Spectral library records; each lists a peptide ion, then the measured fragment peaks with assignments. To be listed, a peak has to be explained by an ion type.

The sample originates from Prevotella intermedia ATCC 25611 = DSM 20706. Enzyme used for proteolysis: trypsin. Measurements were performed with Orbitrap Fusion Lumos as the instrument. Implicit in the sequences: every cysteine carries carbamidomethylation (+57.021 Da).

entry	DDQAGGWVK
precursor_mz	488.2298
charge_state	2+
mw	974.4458
              Ion m/z    Relative intensity                 label
=================================================================
              617.341                   100                    y6
              546.304                    92                    y5
              231.061                    66                    b2
              101.071                    63                imm(Q)
              203.066                    56                    a2
              147.113                    54                    y1
              246.182                    48                    y2
               88.039                    39                    a1
              301.130                    36          internal GGW
              359.120                    36                    b3
              728.375                    35                y7-NH3
              159.092                    27                imm(W)
              130.086                    26                y1-NH3
              129.102                    19                y1-H2O
               84.044                    17            imm(Q-NH3)
              372.167                    16         internal AGGW
              745.399                    14                    y7
              244.093                    12           internal DQ
              341.109                    10                b3-H2O
              400.199                    10         internal GGWV
              244.108                    10           internal GW
              432.261                    10                    y3
              430.157                     9                    b4
               84.081                     8            imm(K-NH3)
              213.051                     6                b2-H2O
              228.171                     5                y2-H2O
              129.066                     4           internal AG
              200.103                     4           internal QA
              342.093                     3                b3-NH3
              172.108                     3        internal QA-CO
Probability correct: 0.99

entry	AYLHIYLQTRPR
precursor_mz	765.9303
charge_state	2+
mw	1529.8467
              Ion m/z    Relative intensity                 label
=================================================================
              757.417                   100       precursor-NH3++
              916.494                    84                y7-NH3
              485.249                    74                    b4
              592.839                    73          y9++ isotope
              592.338                    68                  y9++
              175.118                    65                    y1
              933.525                    61                    y7
              110.071                    57                imm(H)
              583.824                    49              y9-NH3++
              207.113                    45                    a2
             1046.606                    42                    y8
              223.155                    39        internal LH-CO
              649.381                    39         y10++ isotope
              251.150                    38           internal LH
              457.256                    37                    a4
              272.171                    34                    y2
              648.877                    34                 y10++
              598.333                    32                    b5
             1029.583                    30                y8-NH3
              235.107                    20                    b2
              136.075                    18                imm(Y)
Probability correct: 0.99

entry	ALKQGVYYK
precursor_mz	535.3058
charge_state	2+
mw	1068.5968
              Ion m/z    Relative intensity                 label
=================================================================
              129.103                   100                y1-H2O
              157.135                    39                    a2
              885.491                    38                    y7
              757.394                    37                    y6
              147.114                    31                    y1
              443.249                    30                  y7++
              136.077                    30                imm(Y)
              629.335                    27                    y5
              740.371                    22                y6-NH3
              310.179                    16                    y2
               84.081                    16            imm(K-NH3)
               86.097                    16              imm(L/I)
              185.130                    15                    b2
              473.243                    13                    y3
              434.735                    13              y7-NH3++
              130.087                    13                y1-NH3
              441.287                     9                    b4
              499.788                     7                  y8++
              285.157                     7          internal QGV
              242.188                     5           internal LK
              526.792                     5       precursor-NH3++
              101.071                     5                imm(Q)
              760.435                     4                    b7
               84.045                     3            imm(Q-NH3)
Probability correct: 0.99